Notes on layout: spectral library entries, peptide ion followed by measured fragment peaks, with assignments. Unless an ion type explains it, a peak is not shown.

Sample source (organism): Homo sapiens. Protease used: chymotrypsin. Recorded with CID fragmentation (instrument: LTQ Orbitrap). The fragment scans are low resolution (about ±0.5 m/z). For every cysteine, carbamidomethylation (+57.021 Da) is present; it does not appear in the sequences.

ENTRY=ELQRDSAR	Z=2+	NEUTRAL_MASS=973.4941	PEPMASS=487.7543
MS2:
1. m=333.18 h=100 "y3"
2. m=423.37 h=67 "y7(2+)"
3. m=642.35 h=56 "b5"
4. m=448.17 h=43 "y4"
5. m=175.08 h=32 "y1"
6. m=624.36 h=31 "b5-H2O"
7. m=643.36 h=18 "b5 iso1"
8. m=800.38 h=15 "b7"
9. m=782.50 h=14 "b7-H2O"
10. m=449.22 h=12 "y4 iso1"
11. m=711.38 h=11 "b6-H2O"
Certainty: confident